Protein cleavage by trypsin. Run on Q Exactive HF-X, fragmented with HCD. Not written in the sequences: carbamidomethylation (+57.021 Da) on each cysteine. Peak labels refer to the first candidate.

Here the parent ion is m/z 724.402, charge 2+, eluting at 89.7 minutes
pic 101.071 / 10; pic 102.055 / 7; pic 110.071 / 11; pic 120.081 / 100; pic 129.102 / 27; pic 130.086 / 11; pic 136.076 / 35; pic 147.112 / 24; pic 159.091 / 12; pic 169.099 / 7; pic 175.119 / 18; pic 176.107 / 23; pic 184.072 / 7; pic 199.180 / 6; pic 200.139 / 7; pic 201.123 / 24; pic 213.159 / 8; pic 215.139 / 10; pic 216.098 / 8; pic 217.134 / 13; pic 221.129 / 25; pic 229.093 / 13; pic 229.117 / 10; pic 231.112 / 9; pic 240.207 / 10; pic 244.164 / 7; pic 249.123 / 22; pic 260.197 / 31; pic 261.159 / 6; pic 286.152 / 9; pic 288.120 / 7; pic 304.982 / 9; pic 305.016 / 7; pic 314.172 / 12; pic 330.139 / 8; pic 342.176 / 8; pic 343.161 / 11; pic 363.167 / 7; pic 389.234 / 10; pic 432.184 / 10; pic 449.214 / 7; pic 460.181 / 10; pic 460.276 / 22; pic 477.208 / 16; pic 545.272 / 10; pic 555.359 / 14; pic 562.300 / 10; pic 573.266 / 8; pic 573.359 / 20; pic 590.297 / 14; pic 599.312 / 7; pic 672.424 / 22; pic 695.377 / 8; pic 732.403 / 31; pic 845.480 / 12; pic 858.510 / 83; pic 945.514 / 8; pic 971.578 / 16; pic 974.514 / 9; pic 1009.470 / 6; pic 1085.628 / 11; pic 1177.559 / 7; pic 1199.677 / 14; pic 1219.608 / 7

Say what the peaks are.
147.112 (y1 +K); 260.197 (y2 +L); 389.234 (y3 +E); 460.276 (y4 +A); 573.359 (y5 +L); 672.424 (y6 +V); 858.510 (y7 +W); 971.578 (y8 +I); 1085.628 (y9 +N); 1199.677 (y10 +N); 249.123 (b2 +FT); 363.167 (b3 +N); 477.208 (b4 +N); 590.297 (b5 +I); 129.102 (y1-H2O); 130.086 (y1-NH3); 231.112 (b2-H2O); 460.181 (b4-NH3); 573.266 (b5-NH3); 221.129 (a2); 449.214 (a4); 562.300 (a5); 213.159 (internal VL); 216.098 (internal TN); 229.093 (internal NN); 286.152 (internal WV); 314.172 (internal LAE); 330.139 (internal TNN); 342.176 (internal NNI); 102.055 (immonium E); 120.081 (immonium F); 159.091 (immonium W)

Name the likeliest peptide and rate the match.
FTNNIWVLAELK
Estimated probability: 0.99

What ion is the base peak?
That's immonium F at m/z 120.081, in other words the immonium ion of phenylalanine.

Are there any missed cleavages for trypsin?
Missed sites: 0.